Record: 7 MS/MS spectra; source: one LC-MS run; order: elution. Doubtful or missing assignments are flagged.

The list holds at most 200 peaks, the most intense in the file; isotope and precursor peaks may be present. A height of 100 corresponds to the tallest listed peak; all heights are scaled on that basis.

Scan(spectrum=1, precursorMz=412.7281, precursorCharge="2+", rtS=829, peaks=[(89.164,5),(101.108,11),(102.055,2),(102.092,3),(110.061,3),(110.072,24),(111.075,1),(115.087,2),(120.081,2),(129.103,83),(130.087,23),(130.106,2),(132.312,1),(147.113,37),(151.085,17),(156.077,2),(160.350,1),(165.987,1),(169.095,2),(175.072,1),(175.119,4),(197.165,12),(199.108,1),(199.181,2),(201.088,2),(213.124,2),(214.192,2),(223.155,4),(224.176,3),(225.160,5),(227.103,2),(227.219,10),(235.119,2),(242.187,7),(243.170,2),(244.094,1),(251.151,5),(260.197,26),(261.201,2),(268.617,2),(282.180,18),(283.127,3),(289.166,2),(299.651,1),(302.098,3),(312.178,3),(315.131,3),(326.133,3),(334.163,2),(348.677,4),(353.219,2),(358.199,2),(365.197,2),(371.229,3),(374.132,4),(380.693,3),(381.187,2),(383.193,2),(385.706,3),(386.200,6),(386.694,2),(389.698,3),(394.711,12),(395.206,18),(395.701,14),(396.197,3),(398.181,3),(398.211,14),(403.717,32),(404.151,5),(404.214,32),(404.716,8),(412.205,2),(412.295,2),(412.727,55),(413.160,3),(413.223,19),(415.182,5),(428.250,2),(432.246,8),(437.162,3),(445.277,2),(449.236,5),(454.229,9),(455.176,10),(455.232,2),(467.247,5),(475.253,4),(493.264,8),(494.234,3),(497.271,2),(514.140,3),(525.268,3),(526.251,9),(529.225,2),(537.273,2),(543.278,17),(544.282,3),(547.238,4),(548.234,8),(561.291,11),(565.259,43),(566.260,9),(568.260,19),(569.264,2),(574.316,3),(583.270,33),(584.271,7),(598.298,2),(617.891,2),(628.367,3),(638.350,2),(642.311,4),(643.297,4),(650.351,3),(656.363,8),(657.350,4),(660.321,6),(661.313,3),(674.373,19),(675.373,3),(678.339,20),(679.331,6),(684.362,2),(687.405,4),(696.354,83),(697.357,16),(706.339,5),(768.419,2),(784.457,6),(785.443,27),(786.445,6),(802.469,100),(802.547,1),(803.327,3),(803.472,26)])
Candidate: no peptide assigned

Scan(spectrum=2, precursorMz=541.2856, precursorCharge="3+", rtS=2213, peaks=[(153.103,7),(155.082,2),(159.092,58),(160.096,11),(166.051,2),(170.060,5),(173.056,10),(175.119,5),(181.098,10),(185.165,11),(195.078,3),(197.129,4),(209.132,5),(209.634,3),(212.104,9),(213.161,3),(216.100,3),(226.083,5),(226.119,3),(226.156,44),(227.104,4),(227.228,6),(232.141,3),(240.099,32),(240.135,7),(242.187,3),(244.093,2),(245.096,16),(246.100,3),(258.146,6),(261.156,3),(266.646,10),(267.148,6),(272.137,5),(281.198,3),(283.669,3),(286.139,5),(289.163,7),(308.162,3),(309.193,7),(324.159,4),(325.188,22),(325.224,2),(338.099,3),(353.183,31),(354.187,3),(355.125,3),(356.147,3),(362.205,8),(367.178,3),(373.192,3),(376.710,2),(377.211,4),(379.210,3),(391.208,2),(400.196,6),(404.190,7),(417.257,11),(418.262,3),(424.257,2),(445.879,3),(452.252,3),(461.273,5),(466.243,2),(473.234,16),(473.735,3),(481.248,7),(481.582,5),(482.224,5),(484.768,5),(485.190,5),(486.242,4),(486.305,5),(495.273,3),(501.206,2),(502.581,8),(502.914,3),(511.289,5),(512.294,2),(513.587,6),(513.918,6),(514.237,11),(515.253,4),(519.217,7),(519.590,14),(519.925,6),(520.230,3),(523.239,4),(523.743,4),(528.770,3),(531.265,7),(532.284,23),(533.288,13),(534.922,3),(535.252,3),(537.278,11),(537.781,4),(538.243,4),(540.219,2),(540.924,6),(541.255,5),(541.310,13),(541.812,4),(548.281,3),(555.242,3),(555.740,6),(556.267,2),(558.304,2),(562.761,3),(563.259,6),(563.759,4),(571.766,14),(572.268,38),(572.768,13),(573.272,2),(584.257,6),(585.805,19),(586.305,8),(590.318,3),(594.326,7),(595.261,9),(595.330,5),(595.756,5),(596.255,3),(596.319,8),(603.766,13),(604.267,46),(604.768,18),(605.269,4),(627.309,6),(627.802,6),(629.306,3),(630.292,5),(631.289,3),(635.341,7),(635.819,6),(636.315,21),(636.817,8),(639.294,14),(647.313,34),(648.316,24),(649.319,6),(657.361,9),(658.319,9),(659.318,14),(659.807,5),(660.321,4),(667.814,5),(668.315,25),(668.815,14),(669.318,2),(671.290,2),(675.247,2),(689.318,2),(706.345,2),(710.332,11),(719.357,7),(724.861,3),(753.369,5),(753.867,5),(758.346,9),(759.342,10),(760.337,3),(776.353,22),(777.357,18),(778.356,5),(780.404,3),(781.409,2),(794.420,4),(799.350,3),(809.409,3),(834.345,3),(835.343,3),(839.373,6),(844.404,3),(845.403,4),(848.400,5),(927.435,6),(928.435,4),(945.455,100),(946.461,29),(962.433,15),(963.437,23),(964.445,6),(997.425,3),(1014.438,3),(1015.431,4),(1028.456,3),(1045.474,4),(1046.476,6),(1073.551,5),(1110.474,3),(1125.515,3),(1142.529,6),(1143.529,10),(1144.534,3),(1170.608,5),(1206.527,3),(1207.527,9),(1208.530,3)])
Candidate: not identified
Seems to contain ions of: DGIKPM[Oxidation]WEDDRNK (3+), giving b2 (173.056); y2 (261.156); b3 (286.139); y3 (417.257); b5 (511.289); y4 (532.284); y5 (647.313); b6 (658.319); y6 (776.353); b7 (844.404); y7 (962.433); y9 (1206.527)

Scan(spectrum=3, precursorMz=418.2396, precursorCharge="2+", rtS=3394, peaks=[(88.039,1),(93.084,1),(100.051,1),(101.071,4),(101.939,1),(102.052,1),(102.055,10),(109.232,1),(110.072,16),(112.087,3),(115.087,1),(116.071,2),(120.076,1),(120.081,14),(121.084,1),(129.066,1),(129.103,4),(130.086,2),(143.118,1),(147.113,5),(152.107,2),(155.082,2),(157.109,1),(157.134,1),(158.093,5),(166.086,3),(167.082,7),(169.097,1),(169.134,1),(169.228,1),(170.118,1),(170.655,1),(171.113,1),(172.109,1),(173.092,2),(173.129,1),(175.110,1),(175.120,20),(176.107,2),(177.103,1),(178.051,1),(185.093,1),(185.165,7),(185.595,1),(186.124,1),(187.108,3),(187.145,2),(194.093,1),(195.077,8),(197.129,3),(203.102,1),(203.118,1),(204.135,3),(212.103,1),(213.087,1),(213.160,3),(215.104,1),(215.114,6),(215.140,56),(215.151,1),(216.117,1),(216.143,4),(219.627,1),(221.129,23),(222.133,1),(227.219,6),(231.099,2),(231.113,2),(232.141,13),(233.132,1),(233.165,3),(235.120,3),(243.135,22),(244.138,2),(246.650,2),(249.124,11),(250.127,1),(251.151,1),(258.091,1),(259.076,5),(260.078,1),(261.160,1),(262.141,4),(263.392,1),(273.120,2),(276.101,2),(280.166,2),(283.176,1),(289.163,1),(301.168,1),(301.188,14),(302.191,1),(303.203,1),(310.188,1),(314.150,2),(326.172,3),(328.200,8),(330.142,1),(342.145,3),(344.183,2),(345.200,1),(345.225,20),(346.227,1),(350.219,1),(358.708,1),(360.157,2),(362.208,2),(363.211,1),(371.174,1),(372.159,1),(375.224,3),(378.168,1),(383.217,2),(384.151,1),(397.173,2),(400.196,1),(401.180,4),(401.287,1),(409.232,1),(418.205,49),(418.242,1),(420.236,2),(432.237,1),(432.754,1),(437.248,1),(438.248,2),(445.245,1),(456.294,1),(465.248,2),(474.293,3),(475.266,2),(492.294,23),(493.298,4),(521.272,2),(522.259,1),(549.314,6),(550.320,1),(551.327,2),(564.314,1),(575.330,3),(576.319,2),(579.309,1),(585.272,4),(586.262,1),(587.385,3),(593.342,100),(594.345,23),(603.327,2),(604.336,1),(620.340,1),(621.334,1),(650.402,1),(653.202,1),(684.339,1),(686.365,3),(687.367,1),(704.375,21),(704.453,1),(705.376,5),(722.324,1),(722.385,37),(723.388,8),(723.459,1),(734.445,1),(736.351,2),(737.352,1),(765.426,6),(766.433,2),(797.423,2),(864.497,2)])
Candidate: LETFLGR
Confidence in the match: 98%
Competing matches: -
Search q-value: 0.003
Peak annotations: immonium E (102.055); immonium R-NH3 (112.087); immonium F (120.081); immonium F isotope (121.084); int LG-CO (143.118); y1-H2O (157.109); y1-NH3 (158.093); int LG (171.113); y1 (175.120); int ET-CO (203.102); int ET-H2O (213.087); y2-NH3 (215.114); a2 (215.140); y2-NH3 isotope (216.117); a2 isotope (216.143); int TF-CO (221.129); int TF-CO isotope (222.133); int ET (231.099); int TF-H2O (231.113); y2 (232.141); int FL-CO (233.165); b2 (243.135); b2 isotope (244.138); y4^2+ (246.650); int TF (249.124); int TF isotope (250.127); int FL (261.160); b3-H2O (326.172); y3-NH3 (328.200); b3 (344.183); y3 (345.225); y3 isotope (346.227); int ETF-H2O (360.157); int TFL (362.208); int TFL isotope (363.211); int ETF (378.168); precursor-H2O^2+ (409.232); y4-NH3 (475.266); y4 (492.294); y4 isotope (493.298); y5-H2O (575.330); y5-NH3 (576.319); y5 (593.342); y5 isotope (594.345); y6-H2O (704.375); y6-H2O isotope (705.376); y6 (722.385); y6 isotope (723.388)

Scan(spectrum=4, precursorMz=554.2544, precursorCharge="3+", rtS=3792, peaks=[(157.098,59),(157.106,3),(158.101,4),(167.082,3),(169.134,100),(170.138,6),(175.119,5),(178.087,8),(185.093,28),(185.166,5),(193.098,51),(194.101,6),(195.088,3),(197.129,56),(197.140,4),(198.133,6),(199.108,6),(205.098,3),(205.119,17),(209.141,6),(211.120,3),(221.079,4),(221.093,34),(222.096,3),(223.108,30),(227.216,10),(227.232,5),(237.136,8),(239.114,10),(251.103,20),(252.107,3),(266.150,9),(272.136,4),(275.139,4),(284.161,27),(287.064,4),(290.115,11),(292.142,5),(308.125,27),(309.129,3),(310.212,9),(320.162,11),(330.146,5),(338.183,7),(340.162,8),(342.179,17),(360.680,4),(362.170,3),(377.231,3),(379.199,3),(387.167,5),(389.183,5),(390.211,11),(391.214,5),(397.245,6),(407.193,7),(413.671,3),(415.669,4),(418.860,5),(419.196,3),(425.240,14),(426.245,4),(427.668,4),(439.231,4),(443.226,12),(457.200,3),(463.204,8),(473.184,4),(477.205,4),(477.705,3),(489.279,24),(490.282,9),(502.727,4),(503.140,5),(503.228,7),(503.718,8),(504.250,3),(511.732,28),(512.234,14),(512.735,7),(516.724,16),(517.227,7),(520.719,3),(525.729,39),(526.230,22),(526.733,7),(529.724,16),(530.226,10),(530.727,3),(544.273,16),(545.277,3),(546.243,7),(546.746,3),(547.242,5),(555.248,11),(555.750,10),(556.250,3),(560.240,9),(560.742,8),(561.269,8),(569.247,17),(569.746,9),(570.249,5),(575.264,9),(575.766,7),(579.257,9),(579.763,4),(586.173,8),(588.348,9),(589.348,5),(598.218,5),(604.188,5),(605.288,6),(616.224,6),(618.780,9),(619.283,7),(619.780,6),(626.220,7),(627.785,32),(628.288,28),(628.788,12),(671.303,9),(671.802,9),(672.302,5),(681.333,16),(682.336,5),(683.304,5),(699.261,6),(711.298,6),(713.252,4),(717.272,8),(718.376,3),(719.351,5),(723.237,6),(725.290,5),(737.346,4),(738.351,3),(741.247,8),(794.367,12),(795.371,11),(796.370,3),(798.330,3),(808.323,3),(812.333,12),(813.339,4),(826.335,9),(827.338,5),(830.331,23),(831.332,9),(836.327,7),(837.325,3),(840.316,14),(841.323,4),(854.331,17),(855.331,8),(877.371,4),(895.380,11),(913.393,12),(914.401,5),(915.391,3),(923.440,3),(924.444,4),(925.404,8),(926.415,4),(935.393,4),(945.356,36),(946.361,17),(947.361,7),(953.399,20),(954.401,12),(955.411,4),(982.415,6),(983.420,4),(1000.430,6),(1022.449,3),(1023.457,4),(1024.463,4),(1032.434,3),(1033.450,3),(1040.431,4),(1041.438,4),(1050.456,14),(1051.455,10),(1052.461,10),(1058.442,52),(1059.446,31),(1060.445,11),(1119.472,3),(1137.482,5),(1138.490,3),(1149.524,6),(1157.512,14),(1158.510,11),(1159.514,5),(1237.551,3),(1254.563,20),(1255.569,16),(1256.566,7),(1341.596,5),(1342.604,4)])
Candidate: unassigned

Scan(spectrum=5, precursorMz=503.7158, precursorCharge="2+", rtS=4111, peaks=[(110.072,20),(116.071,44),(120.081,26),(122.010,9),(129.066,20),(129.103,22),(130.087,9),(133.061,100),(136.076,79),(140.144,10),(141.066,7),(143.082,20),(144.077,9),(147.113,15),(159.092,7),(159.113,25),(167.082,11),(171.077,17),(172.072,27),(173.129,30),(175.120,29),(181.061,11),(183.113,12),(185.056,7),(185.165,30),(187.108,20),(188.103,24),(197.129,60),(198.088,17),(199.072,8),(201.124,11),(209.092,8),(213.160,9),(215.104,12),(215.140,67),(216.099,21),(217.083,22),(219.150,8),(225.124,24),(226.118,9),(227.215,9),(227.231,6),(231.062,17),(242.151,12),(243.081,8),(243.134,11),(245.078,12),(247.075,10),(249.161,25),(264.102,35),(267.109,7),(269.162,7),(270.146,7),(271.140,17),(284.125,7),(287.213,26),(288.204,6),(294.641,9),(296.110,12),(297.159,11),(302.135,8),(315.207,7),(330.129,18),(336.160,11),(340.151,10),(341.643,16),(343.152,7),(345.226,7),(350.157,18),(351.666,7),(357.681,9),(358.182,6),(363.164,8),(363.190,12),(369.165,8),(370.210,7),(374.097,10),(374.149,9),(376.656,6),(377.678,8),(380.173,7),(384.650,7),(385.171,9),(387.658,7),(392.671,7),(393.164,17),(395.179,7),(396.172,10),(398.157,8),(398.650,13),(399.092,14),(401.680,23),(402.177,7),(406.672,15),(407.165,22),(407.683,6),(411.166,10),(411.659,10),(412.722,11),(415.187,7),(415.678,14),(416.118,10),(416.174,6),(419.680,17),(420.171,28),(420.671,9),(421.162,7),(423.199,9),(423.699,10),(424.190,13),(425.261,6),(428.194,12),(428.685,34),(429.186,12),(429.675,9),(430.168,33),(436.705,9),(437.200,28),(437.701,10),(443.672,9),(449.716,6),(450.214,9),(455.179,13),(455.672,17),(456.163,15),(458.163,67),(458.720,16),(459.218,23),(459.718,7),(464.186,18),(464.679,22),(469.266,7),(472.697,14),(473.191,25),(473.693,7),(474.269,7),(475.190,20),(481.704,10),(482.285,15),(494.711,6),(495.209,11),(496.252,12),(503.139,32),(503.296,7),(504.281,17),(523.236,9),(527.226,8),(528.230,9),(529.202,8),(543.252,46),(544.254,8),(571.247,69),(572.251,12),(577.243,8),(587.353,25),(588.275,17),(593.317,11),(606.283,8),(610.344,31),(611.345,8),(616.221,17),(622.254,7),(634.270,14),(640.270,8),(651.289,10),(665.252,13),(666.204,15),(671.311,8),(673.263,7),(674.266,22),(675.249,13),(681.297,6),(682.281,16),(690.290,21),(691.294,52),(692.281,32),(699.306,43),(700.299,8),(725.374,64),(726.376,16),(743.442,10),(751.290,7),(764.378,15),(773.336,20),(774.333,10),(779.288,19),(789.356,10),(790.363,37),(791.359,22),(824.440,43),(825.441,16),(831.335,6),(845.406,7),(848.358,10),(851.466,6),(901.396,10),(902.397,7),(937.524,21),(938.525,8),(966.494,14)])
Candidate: unknown
Seems to contain ions of: ELDDVLVDQGHLR (3+), giving y1 (175.120); b2 (243.134); y2 (288.204); y3 (425.261); b4 (473.191); y4 (482.285); y5 (610.344); y6 (725.374); y7 (824.440); y8 (937.524)

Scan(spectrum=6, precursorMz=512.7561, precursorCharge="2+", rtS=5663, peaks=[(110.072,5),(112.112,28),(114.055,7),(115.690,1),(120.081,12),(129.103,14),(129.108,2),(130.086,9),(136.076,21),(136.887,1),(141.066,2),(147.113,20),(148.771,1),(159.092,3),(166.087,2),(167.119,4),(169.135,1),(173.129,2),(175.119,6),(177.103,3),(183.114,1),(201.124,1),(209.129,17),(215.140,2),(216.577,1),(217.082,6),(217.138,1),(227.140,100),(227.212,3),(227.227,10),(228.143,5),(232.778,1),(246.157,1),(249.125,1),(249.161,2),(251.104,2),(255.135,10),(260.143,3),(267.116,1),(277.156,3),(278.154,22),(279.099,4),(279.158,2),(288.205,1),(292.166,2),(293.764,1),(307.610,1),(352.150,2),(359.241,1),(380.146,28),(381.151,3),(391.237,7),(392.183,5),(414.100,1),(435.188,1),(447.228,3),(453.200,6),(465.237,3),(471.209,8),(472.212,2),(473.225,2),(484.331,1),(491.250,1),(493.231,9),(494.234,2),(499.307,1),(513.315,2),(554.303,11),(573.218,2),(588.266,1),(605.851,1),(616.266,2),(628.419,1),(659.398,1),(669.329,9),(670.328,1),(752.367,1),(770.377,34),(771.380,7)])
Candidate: no peptide assigned

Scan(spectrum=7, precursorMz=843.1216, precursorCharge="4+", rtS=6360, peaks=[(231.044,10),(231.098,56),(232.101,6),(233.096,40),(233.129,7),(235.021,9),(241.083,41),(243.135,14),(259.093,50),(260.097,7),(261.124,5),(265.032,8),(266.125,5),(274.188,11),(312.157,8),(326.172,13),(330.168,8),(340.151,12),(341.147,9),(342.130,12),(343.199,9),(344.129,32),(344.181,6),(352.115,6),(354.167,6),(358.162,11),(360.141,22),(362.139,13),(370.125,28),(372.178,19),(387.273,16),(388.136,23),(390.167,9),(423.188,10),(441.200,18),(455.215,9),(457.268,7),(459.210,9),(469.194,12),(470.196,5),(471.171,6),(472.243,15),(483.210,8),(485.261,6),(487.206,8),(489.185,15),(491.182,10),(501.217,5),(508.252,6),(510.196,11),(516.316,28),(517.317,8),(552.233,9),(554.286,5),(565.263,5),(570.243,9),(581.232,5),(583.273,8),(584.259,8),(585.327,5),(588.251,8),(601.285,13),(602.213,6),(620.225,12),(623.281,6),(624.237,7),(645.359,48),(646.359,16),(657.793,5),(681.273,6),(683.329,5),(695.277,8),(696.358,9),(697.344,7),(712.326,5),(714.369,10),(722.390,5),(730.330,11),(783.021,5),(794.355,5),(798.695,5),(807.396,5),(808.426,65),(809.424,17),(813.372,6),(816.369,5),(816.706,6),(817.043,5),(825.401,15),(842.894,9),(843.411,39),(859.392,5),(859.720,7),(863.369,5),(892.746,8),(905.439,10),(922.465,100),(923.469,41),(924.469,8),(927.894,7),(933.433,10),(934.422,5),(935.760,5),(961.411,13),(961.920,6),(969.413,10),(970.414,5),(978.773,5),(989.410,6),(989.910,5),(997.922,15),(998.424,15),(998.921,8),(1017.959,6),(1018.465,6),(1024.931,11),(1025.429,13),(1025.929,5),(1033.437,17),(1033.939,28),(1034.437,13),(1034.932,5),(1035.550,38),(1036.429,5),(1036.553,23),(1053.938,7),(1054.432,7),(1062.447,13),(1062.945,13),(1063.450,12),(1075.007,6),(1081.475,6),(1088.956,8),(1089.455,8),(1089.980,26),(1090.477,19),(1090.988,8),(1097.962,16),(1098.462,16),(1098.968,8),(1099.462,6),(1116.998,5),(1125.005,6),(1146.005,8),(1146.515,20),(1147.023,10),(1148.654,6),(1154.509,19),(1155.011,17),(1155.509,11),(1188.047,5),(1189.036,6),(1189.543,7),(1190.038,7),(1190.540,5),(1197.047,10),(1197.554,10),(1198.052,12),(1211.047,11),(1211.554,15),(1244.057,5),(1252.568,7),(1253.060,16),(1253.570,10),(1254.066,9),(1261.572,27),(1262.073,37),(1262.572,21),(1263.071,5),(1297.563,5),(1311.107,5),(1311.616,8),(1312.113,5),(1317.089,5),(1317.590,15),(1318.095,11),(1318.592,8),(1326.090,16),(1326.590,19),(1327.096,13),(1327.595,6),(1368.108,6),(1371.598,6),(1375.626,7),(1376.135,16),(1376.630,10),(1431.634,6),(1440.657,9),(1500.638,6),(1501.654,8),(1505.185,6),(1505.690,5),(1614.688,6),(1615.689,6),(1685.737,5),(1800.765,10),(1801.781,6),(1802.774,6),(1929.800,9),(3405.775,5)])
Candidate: no peptide assigned

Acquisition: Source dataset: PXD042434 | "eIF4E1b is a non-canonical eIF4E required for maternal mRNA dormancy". The sample material stems from Danio rerio. Proteolysis: trypsin. The peptide ions were fragmented by HCD.